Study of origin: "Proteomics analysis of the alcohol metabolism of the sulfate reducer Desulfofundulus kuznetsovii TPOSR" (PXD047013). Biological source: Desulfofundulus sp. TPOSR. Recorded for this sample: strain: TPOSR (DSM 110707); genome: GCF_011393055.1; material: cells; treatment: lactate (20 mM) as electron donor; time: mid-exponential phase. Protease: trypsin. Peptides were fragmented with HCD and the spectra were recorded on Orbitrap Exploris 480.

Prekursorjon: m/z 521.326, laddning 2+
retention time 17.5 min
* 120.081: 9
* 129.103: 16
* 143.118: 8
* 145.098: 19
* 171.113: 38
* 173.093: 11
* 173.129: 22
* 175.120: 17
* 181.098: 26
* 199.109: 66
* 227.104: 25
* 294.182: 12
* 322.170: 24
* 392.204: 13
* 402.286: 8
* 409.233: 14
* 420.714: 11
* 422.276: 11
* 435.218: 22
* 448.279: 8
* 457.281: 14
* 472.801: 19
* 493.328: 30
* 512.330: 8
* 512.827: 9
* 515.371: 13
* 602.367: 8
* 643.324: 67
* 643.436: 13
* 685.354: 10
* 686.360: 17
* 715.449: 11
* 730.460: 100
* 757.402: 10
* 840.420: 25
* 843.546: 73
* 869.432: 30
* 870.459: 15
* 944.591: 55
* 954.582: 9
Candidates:
1. PTISQLVRK (very strong)
Mods: none
Bond coverage: 7 of 8
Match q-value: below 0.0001
Protein: Small ribosomal subunit protein uS12 (rpsL, A0A1M6LZD3)
Measured neutral mass: 1040.637 Da
What each peak is:
y3: 402.286
y4: 515.371
y5: 643.436
y6: 730.460
y7: 843.546
y7++: 422.276
y8: 944.591
y8++: 472.801
b2: 199.109
b8++: 448.279
y1-H2O: 129.103
b2-H2O: 181.098
b3-H2O: 294.182
a2: 171.113
precursor-H2O++: 512.330
precursor-H2O++ 13C: 512.827